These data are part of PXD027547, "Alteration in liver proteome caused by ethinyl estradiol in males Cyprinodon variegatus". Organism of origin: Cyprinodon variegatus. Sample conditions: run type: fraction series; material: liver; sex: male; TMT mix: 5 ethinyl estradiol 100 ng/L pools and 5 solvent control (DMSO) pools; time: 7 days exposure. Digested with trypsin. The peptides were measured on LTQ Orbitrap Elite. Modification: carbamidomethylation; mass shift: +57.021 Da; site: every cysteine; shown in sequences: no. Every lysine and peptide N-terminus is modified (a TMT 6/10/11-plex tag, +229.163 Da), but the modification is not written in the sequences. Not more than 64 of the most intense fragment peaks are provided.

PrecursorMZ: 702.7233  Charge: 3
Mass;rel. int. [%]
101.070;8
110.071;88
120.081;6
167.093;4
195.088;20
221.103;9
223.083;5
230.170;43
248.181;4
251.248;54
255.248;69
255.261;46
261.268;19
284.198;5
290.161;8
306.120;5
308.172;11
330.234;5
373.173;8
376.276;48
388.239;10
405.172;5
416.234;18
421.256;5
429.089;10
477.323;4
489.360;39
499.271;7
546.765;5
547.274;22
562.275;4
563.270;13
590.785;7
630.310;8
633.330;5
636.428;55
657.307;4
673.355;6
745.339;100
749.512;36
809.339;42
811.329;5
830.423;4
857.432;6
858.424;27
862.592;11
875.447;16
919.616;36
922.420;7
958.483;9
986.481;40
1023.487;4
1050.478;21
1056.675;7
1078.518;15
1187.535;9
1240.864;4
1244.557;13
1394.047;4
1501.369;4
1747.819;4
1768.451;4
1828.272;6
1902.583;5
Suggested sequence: GEM(ox)MDLQHGLLFLK (low, 50%); alternatively GEMM(ox)DLQHGLLFLK (low, 45%)
Taxon: Cyprinodon variegatus
Fragment assignments, taking the likeliest candidate: 376.276 is y1; 489.360 is y2; 636.428 is y3; 749.512 is y4; 862.592 is y5; 919.616 is y6; 1056.675 is y7; 416.234 is b2; 563.270 is b3; 809.339 is b5; 922.420 is b6; 1050.478 is b7; 1187.535 is b8; 1244.557 is b9; 499.271 is b3-CH4SO; 630.310 is b4-CH4SO; 745.339 is b5-CH4SO; 858.424 is b6-CH4SO; 986.481 is b7-CH4SO; 857.432 is b13-NH3^2; 388.239 is a2; 167.093 is HG-CO internal; 195.088 is HG internal; 284.198 is GLL internal; 308.172 is HGL internal; 421.256 is HGLL internal; 101.070 is immonium Q; 110.071 is immonium H; 120.081 is immonium F; 230.170 is intact tag